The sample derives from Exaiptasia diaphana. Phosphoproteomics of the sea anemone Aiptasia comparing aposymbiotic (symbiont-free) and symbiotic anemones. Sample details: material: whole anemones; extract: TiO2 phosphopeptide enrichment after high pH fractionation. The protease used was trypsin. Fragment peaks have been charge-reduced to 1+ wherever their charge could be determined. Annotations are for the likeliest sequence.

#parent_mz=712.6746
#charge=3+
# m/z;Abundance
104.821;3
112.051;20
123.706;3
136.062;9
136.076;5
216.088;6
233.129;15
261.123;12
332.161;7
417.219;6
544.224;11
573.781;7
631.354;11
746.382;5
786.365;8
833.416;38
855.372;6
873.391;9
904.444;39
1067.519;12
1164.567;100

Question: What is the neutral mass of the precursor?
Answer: The neutral mass is 2135.002 Da, from (m/z − 1.00728) × 3.

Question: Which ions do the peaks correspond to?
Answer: 1164.567 = y10+; 904.444 = y8+; 833.416 = y7+; 233.129 = internal PY-CO; 1067.519 = y9+; 261.123 = internal PY; 631.354 = y5+; 544.224 = b5+; 873.391 = b8+; 786.365 = b7+; 332.161 = internal PYA; 573.781 = y10-H2O++; 855.372 = b8-H2O+; 417.219 = y3+; 746.382 = y6+; 136.076 = Imm-Y

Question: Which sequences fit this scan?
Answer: N[Deamidated]GEELLESVPYASDTIQNR
Assignment confidence: 90%